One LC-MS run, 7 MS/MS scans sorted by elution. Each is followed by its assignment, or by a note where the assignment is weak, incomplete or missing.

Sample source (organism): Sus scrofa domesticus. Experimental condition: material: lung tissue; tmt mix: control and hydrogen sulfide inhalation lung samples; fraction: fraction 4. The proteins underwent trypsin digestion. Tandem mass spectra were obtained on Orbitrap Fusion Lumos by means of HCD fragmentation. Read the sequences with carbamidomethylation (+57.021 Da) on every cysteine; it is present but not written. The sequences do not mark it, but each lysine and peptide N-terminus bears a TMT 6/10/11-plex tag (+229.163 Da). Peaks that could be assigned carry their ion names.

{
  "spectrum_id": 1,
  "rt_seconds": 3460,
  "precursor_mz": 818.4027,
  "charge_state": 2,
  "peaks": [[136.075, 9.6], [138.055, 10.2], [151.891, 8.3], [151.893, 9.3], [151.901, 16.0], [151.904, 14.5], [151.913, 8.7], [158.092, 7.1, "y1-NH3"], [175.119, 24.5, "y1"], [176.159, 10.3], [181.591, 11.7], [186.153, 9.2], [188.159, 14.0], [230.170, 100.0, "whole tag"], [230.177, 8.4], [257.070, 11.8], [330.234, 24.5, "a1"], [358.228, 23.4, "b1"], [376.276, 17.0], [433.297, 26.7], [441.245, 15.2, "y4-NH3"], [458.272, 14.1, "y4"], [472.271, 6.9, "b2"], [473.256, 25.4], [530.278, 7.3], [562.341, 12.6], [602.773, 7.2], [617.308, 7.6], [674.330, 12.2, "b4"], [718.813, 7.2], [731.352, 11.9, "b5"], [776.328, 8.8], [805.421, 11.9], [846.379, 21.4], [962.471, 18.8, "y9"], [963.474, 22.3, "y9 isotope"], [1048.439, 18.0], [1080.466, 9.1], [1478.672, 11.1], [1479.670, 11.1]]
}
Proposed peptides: {"QNSDGTCSVPSVR": "very high"}
Modified residues: only the fixed ones
Bond coverage: 6 of 12
Organism: Sus scrofa

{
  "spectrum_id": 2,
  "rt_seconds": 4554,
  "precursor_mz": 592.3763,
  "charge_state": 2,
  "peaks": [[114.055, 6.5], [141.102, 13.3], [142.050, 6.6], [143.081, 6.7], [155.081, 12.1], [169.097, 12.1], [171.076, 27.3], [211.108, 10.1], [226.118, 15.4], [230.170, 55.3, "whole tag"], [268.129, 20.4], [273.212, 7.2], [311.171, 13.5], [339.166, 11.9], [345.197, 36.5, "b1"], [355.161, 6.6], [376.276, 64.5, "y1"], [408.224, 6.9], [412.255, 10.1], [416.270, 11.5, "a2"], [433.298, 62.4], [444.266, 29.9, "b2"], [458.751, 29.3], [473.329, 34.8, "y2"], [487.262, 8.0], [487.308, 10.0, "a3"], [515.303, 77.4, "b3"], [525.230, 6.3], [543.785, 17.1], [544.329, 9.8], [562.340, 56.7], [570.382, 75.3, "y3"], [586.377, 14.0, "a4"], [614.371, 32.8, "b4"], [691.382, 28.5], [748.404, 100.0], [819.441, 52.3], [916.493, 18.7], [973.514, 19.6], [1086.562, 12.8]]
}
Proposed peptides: {"DVAVPPK": "very high"}
Modified residues: only the fixed ones
Bond coverage: 6 of 6

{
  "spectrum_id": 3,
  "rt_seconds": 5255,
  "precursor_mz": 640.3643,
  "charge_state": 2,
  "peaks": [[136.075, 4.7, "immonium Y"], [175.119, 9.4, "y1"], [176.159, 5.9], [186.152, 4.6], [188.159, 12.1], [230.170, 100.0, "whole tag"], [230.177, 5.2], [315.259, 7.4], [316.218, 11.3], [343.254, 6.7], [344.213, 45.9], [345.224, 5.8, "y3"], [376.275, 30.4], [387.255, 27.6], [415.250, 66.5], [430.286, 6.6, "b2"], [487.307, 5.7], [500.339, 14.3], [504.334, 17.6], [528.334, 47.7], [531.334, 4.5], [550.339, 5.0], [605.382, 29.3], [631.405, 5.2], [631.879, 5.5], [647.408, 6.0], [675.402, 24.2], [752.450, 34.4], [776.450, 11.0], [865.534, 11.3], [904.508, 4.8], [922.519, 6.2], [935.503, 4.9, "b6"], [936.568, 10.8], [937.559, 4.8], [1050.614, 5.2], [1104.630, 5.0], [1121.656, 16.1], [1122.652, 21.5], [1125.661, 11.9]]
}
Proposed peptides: {"TVINYDVAR": "high"}
Modified residues: only the fixed ones
Bond coverage: 3 of 8
Organism: Sus scrofa
Probable co-eluting peptide: NAIFTQK (2+), giving 376.28 [y1], 415.25 [b2], 504.33 [y2], 528.33 [b3], 605.38 [y3], 675.40 [b4], 752.45 [y4], 776.45 [b5], 865.53 [y5], 904.51 [b6], 936.57 [y6]

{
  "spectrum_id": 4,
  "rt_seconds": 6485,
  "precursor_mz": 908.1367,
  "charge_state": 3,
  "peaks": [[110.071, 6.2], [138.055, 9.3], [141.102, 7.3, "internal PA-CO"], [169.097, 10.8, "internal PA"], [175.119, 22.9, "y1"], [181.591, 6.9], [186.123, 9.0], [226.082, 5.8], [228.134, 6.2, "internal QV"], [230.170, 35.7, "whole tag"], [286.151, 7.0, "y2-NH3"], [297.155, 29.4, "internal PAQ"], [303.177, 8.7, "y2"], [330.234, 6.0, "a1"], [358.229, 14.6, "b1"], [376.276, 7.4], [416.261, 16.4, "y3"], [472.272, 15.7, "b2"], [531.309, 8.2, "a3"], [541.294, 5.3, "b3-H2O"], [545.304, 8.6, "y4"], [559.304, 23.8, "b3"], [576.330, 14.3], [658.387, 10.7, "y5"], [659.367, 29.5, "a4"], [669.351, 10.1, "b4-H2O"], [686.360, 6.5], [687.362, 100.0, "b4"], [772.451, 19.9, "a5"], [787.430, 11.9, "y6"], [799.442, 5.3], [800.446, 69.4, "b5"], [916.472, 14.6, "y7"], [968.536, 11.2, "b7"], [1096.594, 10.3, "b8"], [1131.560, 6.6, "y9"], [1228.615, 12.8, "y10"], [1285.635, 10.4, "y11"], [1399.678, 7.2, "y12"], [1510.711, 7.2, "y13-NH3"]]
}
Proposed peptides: {"QNSQLPAQVQNGPSQEELEIQR": "very high"}
Modified residues: only the fixed ones
Bond coverage: 18 of 21

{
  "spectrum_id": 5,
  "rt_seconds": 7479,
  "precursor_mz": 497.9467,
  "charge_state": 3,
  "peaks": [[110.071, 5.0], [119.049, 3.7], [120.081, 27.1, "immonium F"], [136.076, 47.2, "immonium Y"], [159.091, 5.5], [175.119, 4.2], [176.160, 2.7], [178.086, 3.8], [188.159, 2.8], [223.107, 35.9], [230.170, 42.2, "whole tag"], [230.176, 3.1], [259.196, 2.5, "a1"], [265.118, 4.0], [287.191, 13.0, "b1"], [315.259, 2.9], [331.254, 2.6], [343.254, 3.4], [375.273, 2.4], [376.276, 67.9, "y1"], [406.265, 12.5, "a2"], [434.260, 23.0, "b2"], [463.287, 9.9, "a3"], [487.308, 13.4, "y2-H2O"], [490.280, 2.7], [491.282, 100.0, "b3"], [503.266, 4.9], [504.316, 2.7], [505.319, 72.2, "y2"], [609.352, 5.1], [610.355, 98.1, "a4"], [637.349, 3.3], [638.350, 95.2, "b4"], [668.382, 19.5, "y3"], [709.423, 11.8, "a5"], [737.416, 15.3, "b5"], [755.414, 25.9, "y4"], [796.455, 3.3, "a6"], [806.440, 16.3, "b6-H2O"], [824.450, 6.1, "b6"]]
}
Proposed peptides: {"GFGFVSYEK": "very high"}
Modified residues: only the fixed ones
Bond coverage: 8 of 8

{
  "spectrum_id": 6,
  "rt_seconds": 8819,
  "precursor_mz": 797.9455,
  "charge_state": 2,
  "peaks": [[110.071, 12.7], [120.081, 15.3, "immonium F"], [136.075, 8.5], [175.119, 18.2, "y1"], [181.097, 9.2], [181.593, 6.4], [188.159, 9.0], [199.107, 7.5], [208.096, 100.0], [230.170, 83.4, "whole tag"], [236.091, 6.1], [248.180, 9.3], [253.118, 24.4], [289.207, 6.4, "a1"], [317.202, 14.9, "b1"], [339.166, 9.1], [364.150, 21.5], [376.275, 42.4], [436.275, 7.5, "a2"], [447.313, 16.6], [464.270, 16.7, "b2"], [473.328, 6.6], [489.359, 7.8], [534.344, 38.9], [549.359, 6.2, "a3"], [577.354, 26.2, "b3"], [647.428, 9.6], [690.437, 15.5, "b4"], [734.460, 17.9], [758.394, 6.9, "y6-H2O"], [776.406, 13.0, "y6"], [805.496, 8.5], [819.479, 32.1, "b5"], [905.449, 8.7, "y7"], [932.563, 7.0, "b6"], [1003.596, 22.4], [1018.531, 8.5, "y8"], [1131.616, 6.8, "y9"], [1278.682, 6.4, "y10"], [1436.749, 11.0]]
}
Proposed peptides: {"SFLIEIQCISR": "very high"}
Modified residues: only the fixed ones
Bond coverage: 7 of 10

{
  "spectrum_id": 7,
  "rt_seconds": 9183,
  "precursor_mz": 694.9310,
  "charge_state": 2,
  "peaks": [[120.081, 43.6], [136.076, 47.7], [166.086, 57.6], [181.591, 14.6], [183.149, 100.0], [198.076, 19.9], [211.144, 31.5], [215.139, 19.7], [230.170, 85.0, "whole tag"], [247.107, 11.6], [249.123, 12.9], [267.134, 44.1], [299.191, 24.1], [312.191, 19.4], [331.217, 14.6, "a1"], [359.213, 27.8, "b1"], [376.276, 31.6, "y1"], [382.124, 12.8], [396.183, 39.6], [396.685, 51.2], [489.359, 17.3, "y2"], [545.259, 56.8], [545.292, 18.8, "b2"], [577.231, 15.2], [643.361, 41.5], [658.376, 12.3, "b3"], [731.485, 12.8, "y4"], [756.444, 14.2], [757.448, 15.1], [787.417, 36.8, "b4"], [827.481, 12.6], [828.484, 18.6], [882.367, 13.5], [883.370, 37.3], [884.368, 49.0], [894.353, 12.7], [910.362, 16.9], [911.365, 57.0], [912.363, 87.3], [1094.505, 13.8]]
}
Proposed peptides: {"EWLEILK": "low", "EWIEILK": "low"}
These differ only by I and L, which have the same mass.